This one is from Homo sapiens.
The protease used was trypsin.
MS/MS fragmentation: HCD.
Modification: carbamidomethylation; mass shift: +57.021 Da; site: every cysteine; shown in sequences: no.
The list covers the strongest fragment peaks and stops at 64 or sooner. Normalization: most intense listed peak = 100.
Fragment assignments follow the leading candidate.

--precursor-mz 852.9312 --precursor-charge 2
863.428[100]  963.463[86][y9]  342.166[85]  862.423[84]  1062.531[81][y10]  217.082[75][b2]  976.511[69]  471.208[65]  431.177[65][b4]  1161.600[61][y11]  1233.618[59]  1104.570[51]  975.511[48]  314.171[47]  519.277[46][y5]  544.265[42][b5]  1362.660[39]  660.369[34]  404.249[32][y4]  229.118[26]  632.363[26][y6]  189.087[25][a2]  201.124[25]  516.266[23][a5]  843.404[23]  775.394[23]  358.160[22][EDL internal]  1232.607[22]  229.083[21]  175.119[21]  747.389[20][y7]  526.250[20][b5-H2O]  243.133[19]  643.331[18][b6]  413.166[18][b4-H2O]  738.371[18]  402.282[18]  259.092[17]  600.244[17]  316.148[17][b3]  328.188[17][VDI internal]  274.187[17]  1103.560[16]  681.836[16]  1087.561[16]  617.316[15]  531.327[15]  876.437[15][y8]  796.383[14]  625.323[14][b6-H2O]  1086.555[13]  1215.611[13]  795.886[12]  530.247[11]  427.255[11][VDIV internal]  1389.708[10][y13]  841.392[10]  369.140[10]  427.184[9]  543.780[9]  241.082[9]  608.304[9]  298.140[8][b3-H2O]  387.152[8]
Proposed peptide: SEVDIVVSEDLN(+0.98)GTVK
Confidence: 99%
PTMs: deamidation on N12 | Calculated monoisotopic mass: 1703.8465 Da | Mass error: +0.8 ppm | Bonds covered: 11 of 15 | From protein: Inhibitor of nuclear factor kappa-B kinase subunit beta (IKBKB, O14920) | Observed mass: 1703.848 Da